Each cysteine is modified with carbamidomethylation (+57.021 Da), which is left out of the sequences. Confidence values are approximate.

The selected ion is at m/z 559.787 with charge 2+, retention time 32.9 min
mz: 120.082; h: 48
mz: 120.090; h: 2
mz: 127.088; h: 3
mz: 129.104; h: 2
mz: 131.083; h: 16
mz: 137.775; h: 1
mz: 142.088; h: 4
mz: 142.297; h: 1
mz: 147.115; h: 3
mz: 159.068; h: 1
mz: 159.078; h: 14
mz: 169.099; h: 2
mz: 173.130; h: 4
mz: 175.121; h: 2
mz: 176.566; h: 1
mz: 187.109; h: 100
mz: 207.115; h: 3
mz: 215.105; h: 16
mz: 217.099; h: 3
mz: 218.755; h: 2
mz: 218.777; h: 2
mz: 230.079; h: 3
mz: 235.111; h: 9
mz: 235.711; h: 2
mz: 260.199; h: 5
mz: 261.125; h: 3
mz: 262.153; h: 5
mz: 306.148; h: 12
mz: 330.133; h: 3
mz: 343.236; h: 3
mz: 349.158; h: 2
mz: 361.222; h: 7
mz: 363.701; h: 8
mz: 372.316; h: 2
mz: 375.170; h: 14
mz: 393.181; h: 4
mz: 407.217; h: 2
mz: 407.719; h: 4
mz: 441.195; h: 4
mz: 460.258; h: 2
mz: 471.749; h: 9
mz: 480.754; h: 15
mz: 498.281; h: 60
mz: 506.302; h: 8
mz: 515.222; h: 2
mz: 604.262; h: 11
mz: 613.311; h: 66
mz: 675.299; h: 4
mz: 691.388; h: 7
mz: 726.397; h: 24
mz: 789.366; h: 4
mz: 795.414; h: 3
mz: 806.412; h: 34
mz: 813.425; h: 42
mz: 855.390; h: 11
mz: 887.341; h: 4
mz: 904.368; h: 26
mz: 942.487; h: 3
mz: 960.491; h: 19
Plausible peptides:
1) SAFSIN[+0.9840]HVSR | 99%
Modifications: deamidation on N6 | Elemental formula: C48H75N15O16 | Matched intensity: 74% | Protein match: SUN domain-containing protein 1 (SUN1, O94901) | Measured neutral mass: 1117.559 Da
What each peak is:
* 175.12 = y1
* 262.15 = y2
* 361.22 = y3
* 498.28 = y4
* 613.31 = y5
* 726.40 = y6
* 363.70 = y6++
* 813.43 = y7
* 407.22 = y7++
* 960.49 = y8
* 480.75 = y8++
* 159.08 = b2
* 306.15 = b3
* 393.18 = b4
* 795.41 = y7-H2O
* 942.49 = y8-H2O
* 471.75 = y8-H2O++
* 375.17 = b4-H2O
* 604.26 = b6-NH3
* 131.08 = a2
* 169.10 = internal-VS-H2O
* 187.11 = internal-VS
* 207.12 = internal-FS-CO
* 217.10 = internal-FS-H2O
* 235.11 = internal-FS
* 120.08 = F immonium

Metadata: The sample was sourced from Homo sapiens. The proteins underwent trypsin digestion. Fragmentation | HCD.